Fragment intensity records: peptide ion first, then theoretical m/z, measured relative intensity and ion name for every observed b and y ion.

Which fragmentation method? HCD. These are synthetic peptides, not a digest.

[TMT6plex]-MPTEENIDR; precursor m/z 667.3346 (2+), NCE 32
361.211: 100 b1+
175.119: 94 y1+
973.458: 93 y8+
1159.550: 30 b8+
646.315: 21 y5+
931.439: 21 b6+
517.273: 20 y4+
688.354: 20 b4+
817.396: 18 b5+
487.233: 6 y8++
559.311: 6 b3+
876.406: 5 y7+
1044.523: 5 b7+
290.146: 4 y2+
403.230: 3 y3+
775.358: 3 y6+
458.263: 2 b2+

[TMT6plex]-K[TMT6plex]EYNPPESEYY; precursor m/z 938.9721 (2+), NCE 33
993.577: 100 b4+
766.904: 96 b9++
545.818: 69 b5++
658.866: 65 b7++
884.367: 62 y7+
702.382: 39 b8++
848.435: 26 b10++
345.145: 23 y2+
716.471: 17 b2+
879.534: 16 b3+
587.428: 15 b1+
182.081: 9 y1+
787.314: 7 y6+
594.345: 4 b6++
1090.630: 4 b5+
1316.725: 4 b7+
1532.800: 2 b9+
1403.757: 1 b8+

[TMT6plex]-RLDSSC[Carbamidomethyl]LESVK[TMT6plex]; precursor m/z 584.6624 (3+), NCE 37
562.376: 100 y3+
376.276: 80 y1+
307.695: 75 b3++
595.805: 67 b8++
691.419: 66 y4+
474.742: 60 b6++
475.344: 37 y2+
531.284: 29 b7++
639.321: 26 b9++
804.503: 17 y5+
948.477: 11 b6+
1138.598: 10 y8+
394.727: 9 b5++
614.382: 9 b3+
1190.604: 7 b8+
788.446: 6 b5+
351.211: 5 b4++
193.639: 4 b1++
688.856: 4 b10++
1061.561: 4 b7+
386.271: 3 b1+
701.414: 3 b4+
964.534: 3 y6+
1051.566: 3 y7+
1277.636: 3 b9+
1376.704: 2 b10+
238.176: 1 y2++
250.181: 1 b2++